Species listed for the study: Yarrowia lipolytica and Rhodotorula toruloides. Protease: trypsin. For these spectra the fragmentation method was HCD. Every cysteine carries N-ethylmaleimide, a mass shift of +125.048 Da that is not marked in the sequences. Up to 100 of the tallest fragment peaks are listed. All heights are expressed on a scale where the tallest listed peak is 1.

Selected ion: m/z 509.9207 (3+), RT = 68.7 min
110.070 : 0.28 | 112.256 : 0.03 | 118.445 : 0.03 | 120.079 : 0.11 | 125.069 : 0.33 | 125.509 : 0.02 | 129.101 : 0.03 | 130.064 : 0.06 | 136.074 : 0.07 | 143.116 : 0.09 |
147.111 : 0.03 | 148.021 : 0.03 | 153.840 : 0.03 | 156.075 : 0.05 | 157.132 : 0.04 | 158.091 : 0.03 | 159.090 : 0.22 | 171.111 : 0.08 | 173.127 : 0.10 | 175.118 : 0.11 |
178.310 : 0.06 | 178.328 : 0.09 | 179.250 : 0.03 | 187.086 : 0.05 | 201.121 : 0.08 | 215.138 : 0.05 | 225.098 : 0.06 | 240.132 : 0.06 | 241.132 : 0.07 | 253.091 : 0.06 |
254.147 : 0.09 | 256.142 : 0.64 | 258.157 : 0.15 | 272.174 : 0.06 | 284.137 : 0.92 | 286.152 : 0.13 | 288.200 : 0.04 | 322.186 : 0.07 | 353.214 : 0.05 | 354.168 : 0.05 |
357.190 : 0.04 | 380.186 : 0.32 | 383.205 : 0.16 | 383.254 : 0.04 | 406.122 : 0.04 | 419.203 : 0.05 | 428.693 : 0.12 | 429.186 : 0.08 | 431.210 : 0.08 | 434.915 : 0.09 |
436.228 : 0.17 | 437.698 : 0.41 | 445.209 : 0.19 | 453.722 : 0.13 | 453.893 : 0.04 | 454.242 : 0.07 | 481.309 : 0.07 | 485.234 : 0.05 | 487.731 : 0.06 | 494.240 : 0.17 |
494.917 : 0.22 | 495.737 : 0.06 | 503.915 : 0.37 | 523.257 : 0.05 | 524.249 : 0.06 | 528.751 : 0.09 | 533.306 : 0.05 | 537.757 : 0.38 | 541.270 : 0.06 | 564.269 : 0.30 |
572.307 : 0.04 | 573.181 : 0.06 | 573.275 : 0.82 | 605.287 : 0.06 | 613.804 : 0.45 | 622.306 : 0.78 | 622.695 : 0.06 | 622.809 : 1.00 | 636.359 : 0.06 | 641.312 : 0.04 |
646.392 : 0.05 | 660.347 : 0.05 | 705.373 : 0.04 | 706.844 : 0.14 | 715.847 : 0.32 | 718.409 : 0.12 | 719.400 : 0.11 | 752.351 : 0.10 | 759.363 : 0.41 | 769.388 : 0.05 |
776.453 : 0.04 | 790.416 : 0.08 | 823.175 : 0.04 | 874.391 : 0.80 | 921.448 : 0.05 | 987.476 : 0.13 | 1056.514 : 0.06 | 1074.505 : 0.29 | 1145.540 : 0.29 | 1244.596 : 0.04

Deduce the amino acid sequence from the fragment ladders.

The precursor at m/z 509.9207, charge 3+, has a neutral mass of 1526.740 Da.

For the y series, read from the C-terminus and start from water plus a proton (19.018):
y1 175.118: +156.100 = R
y2 322.186: +147.068 = F
y3 436.228: +114.042 = N
y4 622.306: +186.078 = W
y5 759.363: +137.057 = H
y6 874.391: +115.028 = D
y7 987.476: +113.085 = L/I
y8 1074.505: +87.029 = S
y9 1145.540: +71.035 = A
Last y -> MH+ (whole peptide): 382.21 = unidentified residues

Starting from a proton (1.007), the b series reads from the N-terminus:
b2 284.137: +283.130 = a gap that fits P + W (order open)
b3 383.205: +99.068 = V
b4 454.242: +71.037 = A
b5 541.270: +87.028 = S
b7 769.388: +228.118 = a gap that fits D + L/I, or E + V (order open)

Together the steps give [283.130 Da]VASLDHWNFR, with each open stretch written as its mass. Leu and Ile weigh the same, so both are written L.

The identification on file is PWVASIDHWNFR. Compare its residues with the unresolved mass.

PW weighs 283.132, for the gap of 283.130.
The whole peptide comes to 1526.742 Da, against 1526.740 measured.

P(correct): 0.99
Marked peaks: 110.070 (imm H); 120.079 (imm F); 143.116 (int(VA-CO)); 158.091 (y1-NH3); 159.090 (imm W); 171.111 (int(VA)); 173.127 (int(SI-CO)); 175.118 (y1); 201.121 (int(SI)); 225.098 (int(DH-CO)); 253.091 (int(DH)); 256.142 (a2); 258.157 (int(WV-CO)); 284.137 (b2); 286.152 (int(WV)); 322.186 (y2); 357.190 (int(WVA)); 380.186 (y5^2); 383.205 (b3); 419.203 (y3-NH3); 428.693 (y6-H2O^2); 429.186 (y6-NH3^2); 436.228 (y3); 437.698 (y6^2); 453.722 (b8^2); 454.242 (b4); 485.234 (y7-H2O^2); 494.240 (y7^2); 503.915 (prec-H2O^3); 528.751 (y8-H2O^2); 537.757 (y8^2); 541.270 (b5); 564.269 (y9-H2O^2); 573.275 (y9^2); 613.804 (y10-H2O^2); 622.306 (y4); 622.809 (y10^2); 706.844 (y11-H2O^2); 715.847 (y11^2); 759.363 (y5); 769.388 (b7); 874.391 (y6); 987.476 (y7); 1074.505 (y8); 1145.540 (y9)